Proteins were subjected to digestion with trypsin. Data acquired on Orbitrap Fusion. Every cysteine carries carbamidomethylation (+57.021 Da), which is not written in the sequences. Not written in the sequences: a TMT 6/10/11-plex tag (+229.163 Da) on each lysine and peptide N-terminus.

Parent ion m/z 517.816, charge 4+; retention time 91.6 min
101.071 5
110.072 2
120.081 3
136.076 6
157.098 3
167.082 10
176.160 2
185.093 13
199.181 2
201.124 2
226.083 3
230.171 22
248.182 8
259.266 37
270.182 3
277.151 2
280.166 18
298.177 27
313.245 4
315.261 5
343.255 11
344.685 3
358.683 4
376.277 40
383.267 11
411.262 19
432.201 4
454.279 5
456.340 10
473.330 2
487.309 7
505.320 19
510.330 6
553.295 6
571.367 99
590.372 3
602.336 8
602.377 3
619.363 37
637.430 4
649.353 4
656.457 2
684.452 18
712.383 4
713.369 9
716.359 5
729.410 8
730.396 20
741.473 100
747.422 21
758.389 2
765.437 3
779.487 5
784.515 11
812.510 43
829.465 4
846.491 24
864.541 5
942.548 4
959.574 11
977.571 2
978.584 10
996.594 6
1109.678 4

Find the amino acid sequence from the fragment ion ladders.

The 4+ precursor ion, m/z 517.816, has neutral mass 2067.235 Da.

The y-ion series, read from the C-terminus, with a start of 19.018 (water plus a proton):
y1 376.277: +357.259 = K(+229.16)
y2 505.320: +129.043 = E
y3 619.363: +114.043 = N
y4 747.422: +128.059 = Q
y5 846.491: +99.069 = V
y6 959.574: +113.083 = L/I
Final y -> MH+: 1108.67 = residues left unassigned

For the b series, read from the N-terminus and start from a proton (1.007):
b1 343.255: +342.248 = L/I with the terminal +229.16
b2 456.340: +113.085 = L/I
b3 571.367: +115.027 = D
b4 684.452: +113.085 = L/I
b5 741.473: +57.021 = G
b6 812.510: +71.037 = A
b8 996.594: +184.084 = a mass that would fit P + S
b9 1109.678: +113.084 = L/I

These singly charged ions give only part of the sequence: LLDLGA<184.084>LLVQNEK. L = Leu or Ile.

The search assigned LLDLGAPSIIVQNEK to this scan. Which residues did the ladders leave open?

The gap of 184.084 is PS, calculated 184.085.
The peptide's calculated mass is 2067.235 Da.

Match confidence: 99%
Peak labels:
y1	376.277
y2	505.320
y3	619.363
y4	747.422
y5	846.491
y6	959.574
b1	343.255
b2	456.340
b3	571.367
b4	684.452
b5	741.473
b6	812.510
b8	996.594
b9	1109.678
y2-H2O	487.309
y3-NH3	602.336
y4-H2O	729.410
y4-NH3	730.396
y5-NH3	829.465
y6-NH3	942.548
b8-H2O	978.584
a1	315.261
a4	656.457
a6	784.515
int. PS-CO	157.098
int. PS-H2O	167.082
int. PS	185.093
int. SI	201.124
int. PSI-H2O	280.166
int. PSI	298.177
int. PSII	411.262
int. PSIIV	510.330
immonium Q	101.071
intact tag	230.171